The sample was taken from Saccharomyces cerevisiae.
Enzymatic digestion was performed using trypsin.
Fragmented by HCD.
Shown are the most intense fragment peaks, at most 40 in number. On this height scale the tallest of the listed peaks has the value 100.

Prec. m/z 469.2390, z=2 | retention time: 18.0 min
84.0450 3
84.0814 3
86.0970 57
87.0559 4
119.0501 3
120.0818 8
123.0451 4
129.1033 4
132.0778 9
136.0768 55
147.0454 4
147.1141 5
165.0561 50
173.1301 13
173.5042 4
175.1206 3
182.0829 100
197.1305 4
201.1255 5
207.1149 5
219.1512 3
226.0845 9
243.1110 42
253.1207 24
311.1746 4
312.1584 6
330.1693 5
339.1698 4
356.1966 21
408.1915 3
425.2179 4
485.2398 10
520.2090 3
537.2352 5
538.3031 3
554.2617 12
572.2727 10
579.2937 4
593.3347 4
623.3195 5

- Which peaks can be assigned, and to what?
  y1 +Y 182.0829
y2 +A 253.1207
b2 +NQ 243.1110
b3 +L 356.1966
b4 +E 485.2398
b5 +S 572.2727
b2-NH3 226.0845
b3-NH3 339.1698
b5-H2O 554.2617
a1 87.0559
internal SI-CO 173.1301
internal SI 201.1255
internal LES-H2O 312.1584
internal LES 330.1693
imm(E-H2O) 84.0450
imm(L/I) 86.0970
imm(Y) 136.0768

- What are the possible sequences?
  1. NQLESIAY 0.99

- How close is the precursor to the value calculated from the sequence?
  Theoretical m/z 469.2349; mass error +8.7 ppm.

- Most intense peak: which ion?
  m/z 182.0829 is labelled y1, which refers to the last residue (Y), charge 1+.

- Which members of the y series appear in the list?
  y1 and y2.

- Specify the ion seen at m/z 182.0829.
  m/z 182.0829: y1, the last residue (Y), charge 1+.